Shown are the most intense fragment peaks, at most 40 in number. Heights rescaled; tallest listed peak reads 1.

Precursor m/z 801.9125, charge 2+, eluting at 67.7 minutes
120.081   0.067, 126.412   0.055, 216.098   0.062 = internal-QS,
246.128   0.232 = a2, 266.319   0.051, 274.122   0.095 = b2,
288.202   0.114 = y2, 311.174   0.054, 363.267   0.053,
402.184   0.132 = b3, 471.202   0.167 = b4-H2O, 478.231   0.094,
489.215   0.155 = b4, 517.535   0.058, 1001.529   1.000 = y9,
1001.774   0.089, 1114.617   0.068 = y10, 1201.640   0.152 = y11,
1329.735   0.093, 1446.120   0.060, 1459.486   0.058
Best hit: C(+57.02)LQSIPTTLADDLR
Estimated probability: 0.90
Could also be: none close
Modified residues: carbamidomethylation on C1 | Elemental formula: C67H115N19O24S | Intensity explained: 75% | Bonds covered: 5 of 13 | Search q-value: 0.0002 | Protein: DNA, SC111 (AO090701000859, Q2U7F6) | Protein positions: 58-71 | Taxon: Aspergillus oryzae | Neutral mass: 1601.810 Da

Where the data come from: The study covers Lathyrus oleraceus and Aspergillus oryzae RIB40. Recorded for this sample: material: aqueous extract of colonized pea; time: 7 days; medium: whole yellow pea (solid-state fermentation). Protease for the digest: trypsin. Instrument for these spectra: Orbitrap Exploris 480.